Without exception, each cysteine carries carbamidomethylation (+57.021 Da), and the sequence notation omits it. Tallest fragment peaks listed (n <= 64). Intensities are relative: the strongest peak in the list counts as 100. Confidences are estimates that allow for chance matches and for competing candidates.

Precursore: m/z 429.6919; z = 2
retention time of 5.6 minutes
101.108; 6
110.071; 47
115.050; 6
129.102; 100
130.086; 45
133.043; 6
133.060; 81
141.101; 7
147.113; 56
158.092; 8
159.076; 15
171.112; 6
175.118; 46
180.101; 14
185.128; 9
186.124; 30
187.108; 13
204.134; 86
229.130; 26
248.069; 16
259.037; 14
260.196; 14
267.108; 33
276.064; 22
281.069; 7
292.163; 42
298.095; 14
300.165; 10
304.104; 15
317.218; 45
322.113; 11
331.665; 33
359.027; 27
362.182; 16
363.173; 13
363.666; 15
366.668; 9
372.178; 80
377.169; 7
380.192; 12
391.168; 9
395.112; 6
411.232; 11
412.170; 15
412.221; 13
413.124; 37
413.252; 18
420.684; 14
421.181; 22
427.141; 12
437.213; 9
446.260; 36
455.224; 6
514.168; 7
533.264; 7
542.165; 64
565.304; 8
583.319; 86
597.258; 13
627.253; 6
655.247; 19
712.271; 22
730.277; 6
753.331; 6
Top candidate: DCHELGK
ID confidence: 99%
Elemental formula: C34H55N11O13S; Monoisotopic mass: 857.3702 Da; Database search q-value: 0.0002; Protein: Uncharacterized protein (AXG93_4324s1140, A0A176VZV9); Position in protein: 478-484
Peak identities: K immonium 101.108; H immonium 110.071; y1-18 129.102; y1-17 130.086; C(cam) immonium 133.043; y1 147.113; LG internal 171.112; y2-18 186.124; y2-17 187.108; y2 204.134; a2 248.069; HE internal 267.108; b2 276.064; y5(2+) 292.163; CH internal 298.095; y3 317.218; HEL-18 internal 362.182; y6-18(2+) 363.173; y6-17(2+) 363.666; y6(2+) 372.178; HEL internal 380.192; b3-18 395.112; b3 413.124; precursor-18(2+) 420.684; precursor-17(2+) 421.181; CHE internal 427.141; HELG internal 437.213; y4 446.260; a4 514.168; b4 542.165; y5-18 565.304; y5 583.319; a5 627.253; b5 655.247; b6 712.271

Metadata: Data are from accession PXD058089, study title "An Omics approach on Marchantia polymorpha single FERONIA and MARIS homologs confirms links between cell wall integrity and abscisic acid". This sample is of Marchantia polymorpha origin. Sample details: run type: fraction series; material: thallus with rhizoids; pooled conditions: Tak-1, Tak-2, Mpfer-1, Mpmri-1; extract: strong cation exchange fractionation; fraction: SCX fraction 5. Enzyme: trypsin. Fragmentation: HCD; instrument: Q Exactive Plus.